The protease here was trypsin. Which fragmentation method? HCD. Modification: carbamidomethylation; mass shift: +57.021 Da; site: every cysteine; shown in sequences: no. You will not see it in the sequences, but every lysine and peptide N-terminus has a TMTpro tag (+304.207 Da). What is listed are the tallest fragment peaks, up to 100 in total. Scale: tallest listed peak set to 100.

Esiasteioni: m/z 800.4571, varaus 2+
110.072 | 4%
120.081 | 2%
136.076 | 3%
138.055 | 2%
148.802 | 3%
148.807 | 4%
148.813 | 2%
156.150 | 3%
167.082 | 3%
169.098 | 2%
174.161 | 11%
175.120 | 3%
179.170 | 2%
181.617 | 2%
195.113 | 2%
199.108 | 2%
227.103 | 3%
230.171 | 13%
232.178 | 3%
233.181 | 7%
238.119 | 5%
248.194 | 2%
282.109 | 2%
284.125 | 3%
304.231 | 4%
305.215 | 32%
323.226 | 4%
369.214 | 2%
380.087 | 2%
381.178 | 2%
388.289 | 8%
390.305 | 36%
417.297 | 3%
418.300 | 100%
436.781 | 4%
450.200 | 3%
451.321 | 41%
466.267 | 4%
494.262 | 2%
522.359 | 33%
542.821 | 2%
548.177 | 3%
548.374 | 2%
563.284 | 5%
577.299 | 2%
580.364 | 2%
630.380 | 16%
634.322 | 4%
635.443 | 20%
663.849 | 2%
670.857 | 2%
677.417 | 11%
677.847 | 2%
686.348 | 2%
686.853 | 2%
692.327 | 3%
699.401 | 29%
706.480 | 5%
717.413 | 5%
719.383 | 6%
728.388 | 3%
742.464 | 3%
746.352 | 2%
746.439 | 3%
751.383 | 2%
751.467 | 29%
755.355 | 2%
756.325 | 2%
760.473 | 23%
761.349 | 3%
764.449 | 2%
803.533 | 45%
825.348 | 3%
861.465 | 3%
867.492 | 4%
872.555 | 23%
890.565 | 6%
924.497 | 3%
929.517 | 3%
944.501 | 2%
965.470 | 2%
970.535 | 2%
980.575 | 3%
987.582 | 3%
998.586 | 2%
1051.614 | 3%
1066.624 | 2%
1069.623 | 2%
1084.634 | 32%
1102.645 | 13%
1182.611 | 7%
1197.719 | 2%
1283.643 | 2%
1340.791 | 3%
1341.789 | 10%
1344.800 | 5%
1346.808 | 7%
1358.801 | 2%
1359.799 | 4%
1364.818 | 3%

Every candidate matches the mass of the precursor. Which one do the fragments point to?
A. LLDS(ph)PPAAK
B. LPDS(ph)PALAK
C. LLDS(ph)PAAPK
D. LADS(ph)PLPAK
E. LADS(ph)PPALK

Option: B; peptide: LPDS(ph)PALAK. b and y ions matched to peaks: 4 for A, 10 for B, 4 for C, 4 for D and 5 for E.

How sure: near certain, 99%
Fragment assignments: y1 at 451.32; y2 at 522.36; y3 at 635.44; y4 at 706.48; y5 at 803.53; y6 at 970.54; y8 at 1182.61; b1 at 418.30; b3 at 630.38; b6 at 965.47; y6-H3PO4 at 872.56; y6-H3PO4^2+ at 436.78; y7-H3PO4 at 987.58; y8-H3PO4 at 1084.63; y8-H3PO4^2+ at 542.82; b4-H3PO4 at 699.40; b6-H3PO4 at 867.49; b7-H3PO4 at 980.58; b8-H3PO4 at 1051.61; a1 at 390.31; parent-H3PO4^2+ at 751.47; internal PA at 169.10; internal PDS(ph) at 380.09; internal PDS(ph)PA at 548.18; tag ion at 305.22